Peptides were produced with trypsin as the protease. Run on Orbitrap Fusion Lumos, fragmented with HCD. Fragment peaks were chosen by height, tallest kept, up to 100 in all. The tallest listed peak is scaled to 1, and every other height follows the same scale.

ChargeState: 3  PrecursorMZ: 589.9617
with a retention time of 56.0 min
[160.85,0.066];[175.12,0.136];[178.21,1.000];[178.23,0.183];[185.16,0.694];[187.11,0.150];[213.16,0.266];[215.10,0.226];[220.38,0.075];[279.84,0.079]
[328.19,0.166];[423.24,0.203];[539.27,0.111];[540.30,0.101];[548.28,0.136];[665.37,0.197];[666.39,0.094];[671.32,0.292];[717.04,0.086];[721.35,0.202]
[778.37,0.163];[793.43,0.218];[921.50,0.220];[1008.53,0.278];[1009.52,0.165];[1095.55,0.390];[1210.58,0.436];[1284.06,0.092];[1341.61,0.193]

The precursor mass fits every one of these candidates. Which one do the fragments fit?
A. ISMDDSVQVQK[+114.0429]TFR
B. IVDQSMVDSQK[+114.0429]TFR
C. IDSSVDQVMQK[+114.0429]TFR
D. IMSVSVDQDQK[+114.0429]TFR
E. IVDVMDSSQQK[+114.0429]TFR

IVDVMDSSQQK[+114.0429]TFR, listed as E. Matching the b and y ions to the spectrum gives 4 for A, 7 for B, 4 for C, 4 for D and 14 for E.

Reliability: 0.99
Marked peaks: y1 = 175.12; a2 = 185.16; int VD-CO = 187.11; b2 = 213.16; int VD = 215.10; b3 = 328.19; y3 = 423.24; y8²⁺ = 548.28; y4 = 665.37; y10²⁺ = 671.32; y12²⁺ = 778.37; y5 = 793.43; y6 = 921.50; y7 = 1008.53; y8 = 1095.55; y9 = 1210.58; y10 = 1341.61